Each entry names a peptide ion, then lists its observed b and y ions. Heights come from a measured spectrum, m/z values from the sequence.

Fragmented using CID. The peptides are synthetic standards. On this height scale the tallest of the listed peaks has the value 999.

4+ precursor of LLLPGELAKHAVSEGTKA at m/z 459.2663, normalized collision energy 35
> 227.175   70 [b2]
> 340.259   20 [b3]
> 414.924   30 [b12 3+]
> 437.312   10 [b4]
> 443.934   10 [b13 3+]
> 450.233   20 [y9 2+]
> 498.935   340 [y15 3+]
> 536.829   999 [b10 2+]
> 572.348   10 [b11 2+]
> 574.325   40 [y17 3+]
> 592.294   30 [y6]
> 621.882   20 [b12 2+]
> 747.899   10 [y15 2+]

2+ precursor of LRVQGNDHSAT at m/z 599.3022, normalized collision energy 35
> 270.192   20 [b2]
> 415.194   50 [y4]
> 460.738   290 [b8 2+]
> 497.319   50 [b4]
> 504.254   759 [b9 2+]
> 530.221   90 [y5]
> 539.773   999 [b10 2+]
> 542.760   30 [y10 2+]
> 554.341   40 [b5]
> 668.384   30 [b6]
> 701.285   30 [y7]
> 783.411   140 [b7]
> 920.470   110 [b8]
> 928.412   30 [y9]

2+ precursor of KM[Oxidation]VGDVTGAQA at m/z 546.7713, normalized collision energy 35
> 218.114   120 [y2]
> 276.138   40 [b2]
> 289.151   20 [y3]
> 346.172   50 [y4]
> 375.206   80 [b3]
> 402.700   40 [b8 2+]
> 432.228   20 [b4]
> 438.218   390 [b9 2+]
> 447.220   280 [y5]
> 502.247   999 [b10 2+]
> 646.323   250 [b6]
> 718.337   50 [y8]
> 747.371   220 [b7]
> 804.392   100 [b8]
> 817.405   50 [y9]
> 875.429   350 [b9]

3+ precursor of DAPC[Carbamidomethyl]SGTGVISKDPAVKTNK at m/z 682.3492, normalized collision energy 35
> 379.232   154 [y7 2+]
> 644.796   154 [b13 2+]
> 650.385   231 [y12 2+]
> 660.404   77 [y6]
> 757.457   231 [y7]
> 801.446   307 [y16 2+]
> 881.462   231 [y17 2+]
> 929.988   999 [y18 2+]

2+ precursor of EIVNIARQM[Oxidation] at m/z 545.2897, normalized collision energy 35
> 243.134   90 [b2]
> 342.202   50 [b3]
> 374.692   100 [y6 2+]
> 424.226   230 [y7 2+]
> 450.213   290 [y3]
> 456.245   60 [b4]
> 521.250   999 [y4]
> 569.329   160 [b5]
> 634.334   180 [y5]
> 640.366   60 [b6]
> 748.377   380 [y6]
> 847.445   150 [y7]

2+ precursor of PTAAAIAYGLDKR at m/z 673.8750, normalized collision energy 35
> 199.108   30 [b2]
> 270.145   90 [b3]
> 303.214   839 [y2]
> 341.182   160 [b4]
> 376.208   30 [y6 2+]
> 412.219   270 [b5]
> 418.241   80 [y3]
> 468.269   30 [y8 2+]
> 503.788   100 [y9 2+]
> 525.303   330 [b6]
> 531.325   130 [y4]
> 539.306   240 [y10 2+]
> 574.825   270 [y11 2+]
> 586.819   60 [b12 2+]
> 588.346   529 [y5]
> 596.340   270 [b7]
> 625.349   290 [y12 2+]
> 751.410   669 [y6]
> 759.404   240 [b8]
> 816.425   110 [b9]
> 822.447   999 [y7]
> 929.509   90 [b10]
> 935.531   569 [y8]
> 1006.568   340 [y9]
> 1044.536   689 [b11]
> 1077.605   150 [y10]
> 1148.642   130 [y11]
> 1172.631   110 [b12]
> 1249.690   10 [y12]

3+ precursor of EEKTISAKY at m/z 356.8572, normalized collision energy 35
> 234.626   571 [y4 2+]
> 291.168   36 [y5 2+]
> 310.176   24 [y2]
> 344.679   785 [b6 2+]
> 381.213   166 [y3]
> 405.740   12 [y7 2+]
> 468.245   999 [y4]
> 470.261   178 [y8 2+]

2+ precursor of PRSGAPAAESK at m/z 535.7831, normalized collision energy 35
> 234.145   309 [y2]
> 254.161   73 [b2]
> 283.656   18 [b6 2+]
> 341.193   54 [b3]
> 354.693   109 [b8 2+]
> 434.225   91 [y4]
> 462.730   54 [b10 2+]
> 469.252   182 [b5]
> 487.257   109 [y10 2+]
> 505.262   36 [y5]
> 602.314   218 [y6]
> 637.342   254 [b7]
> 708.379   291 [b8]
> 730.373   36 [y8]
> 817.405   127 [y9]
> 837.421   999 [b9]
> 924.453   91 [b10]

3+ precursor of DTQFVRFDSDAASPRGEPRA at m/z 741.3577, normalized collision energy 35
> 343.209   280 [y3]
> 470.752   40 [y9 2+]
> 506.270   280 [y10 2+]
> 607.300   70 [y12 2+]
> 641.789   20 [b11 2+]
> 664.813   20 [y13 2+]
> 847.400   10 [b15 2+]
> 869.459   10 [y8]
> 875.911   20 [b16 2+]
> 894.447   10 [b7]
> 940.496   999 [y9]
> 1009.474   80 [b8]
> 1011.533   20 [y10]
> 1096.506   20 [b9]
> 1211.533   170 [b10]
> 1213.592   40 [y12]

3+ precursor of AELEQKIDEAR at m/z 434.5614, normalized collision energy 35
> 201.087   110 [b2]
> 246.156   20 [y2]
> 314.171   20 [b3]
> 350.187   10 [b6 2+]
> 366.206   10 [y6 2+]
> 375.199   20 [y3]
> 406.729   20 [b7 2+]
> 464.243   20 [b8 2+]
> 490.226   60 [y4]
> 494.757   80 [y8 2+]
> 551.299   999 [y9 2+]
> 603.310   10 [y5]
> 615.820   40 [y10 2+]
> 699.367   20 [b6]

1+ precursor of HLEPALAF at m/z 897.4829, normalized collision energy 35
> 251.150   20 [b2]
> 350.207   10 [y3]
> 380.193   150 [b3]
> 518.297   470 [y5]
> 548.283   120 [b5]
> 647.340   130 [y6]
> 661.367   539 [b6]
> 732.404   999 [b7]
> 760.424   20 [y7]

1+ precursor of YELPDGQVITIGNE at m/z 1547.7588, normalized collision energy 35
> 618.277   20 [b5]
> 675.298   40 [b6]
> 745.409   20 [y7]
> 803.357   40 [b7]
> 873.468   10 [y8]
> 902.425   220 [b8]
> 930.489   40 [y9]
> 1015.509   490 [b9]
> 1116.557   300 [b10]
> 1142.569   320 [y11]
> 1229.641   999 [b11]
> 1255.653   210 [y12]
> 1286.663   80 [b12]
> 1384.695   20 [y13]
> 1400.706   120 [b13]

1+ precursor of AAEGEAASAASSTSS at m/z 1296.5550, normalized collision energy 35
> 458.188   83 [b5]
> 468.194   14 [y5]
> 529.225   69 [b6]
> 539.231   42 [y6]
> 600.262   125 [b7]
> 610.268   55 [y7]
> 687.294   278 [b8]
> 697.300   264 [y8]
> 758.332   736 [b9]
> 768.337   236 [y9]
> 829.369   999 [b10]
> 839.374   278 [y10]
> 916.401   943 [b11]
> 968.417   111 [y11]
> 1003.433   416 [b12]
> 1025.438   153 [y12]
> 1104.480   597 [b13]
> 1154.481   194 [y13]
> 1191.512   555 [b14]
> 1225.518   28 [y14]